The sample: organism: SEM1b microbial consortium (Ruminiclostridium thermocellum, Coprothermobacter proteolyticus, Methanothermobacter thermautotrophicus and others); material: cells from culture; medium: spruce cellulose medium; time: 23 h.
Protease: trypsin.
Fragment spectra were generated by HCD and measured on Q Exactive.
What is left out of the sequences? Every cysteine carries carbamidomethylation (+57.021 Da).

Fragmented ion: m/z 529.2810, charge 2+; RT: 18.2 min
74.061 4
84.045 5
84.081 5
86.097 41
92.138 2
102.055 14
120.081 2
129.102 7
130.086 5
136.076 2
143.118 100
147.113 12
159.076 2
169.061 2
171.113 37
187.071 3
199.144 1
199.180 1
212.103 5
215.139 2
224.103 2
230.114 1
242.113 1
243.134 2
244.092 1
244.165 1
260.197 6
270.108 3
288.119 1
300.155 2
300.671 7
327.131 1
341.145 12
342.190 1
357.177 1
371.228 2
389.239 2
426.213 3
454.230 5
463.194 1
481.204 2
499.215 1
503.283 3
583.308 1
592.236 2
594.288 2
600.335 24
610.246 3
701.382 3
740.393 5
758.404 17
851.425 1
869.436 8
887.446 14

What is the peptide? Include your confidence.
* GLEGTPNEIK	0.99

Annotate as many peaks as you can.
y_1: 147.113
y_2: 260.197
y_3: 389.239
y_4: 503.283
y_5: 600.335
y_5^2: 300.671
y_6: 701.382
y_7: 758.404
y_8: 887.446
b_2: 171.113
b_3: 300.155
b_4: 357.177
y_1-18: 129.102
y_1-17: 130.086
y_3-18: 371.228
y_5-17: 583.308
y_6-18^2: 342.190
y_7-18: 740.393
y_8-18: 869.436
a_2: 143.118
int(GT): 159.076
int(EG-18): 169.061
int(EG): 187.071
int(PN): 212.103
int(LE-28): 215.139
int(LE): 243.134
int(NE): 244.092
int(EGT-18): 270.108
int(EGT): 288.119
int(PNE): 341.145
int(PNEI): 454.230
imm T: 74.061
imm E-18: 84.045
imm K-17: 84.081
imm L/I: 86.097
imm E: 102.055

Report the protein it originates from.
F420-0:Gamma-glutamyl ligase (SAMN05660923_02131, A0A1H3ATD7, Tepidimicrobium xylanilyticum), residues 308 to 317.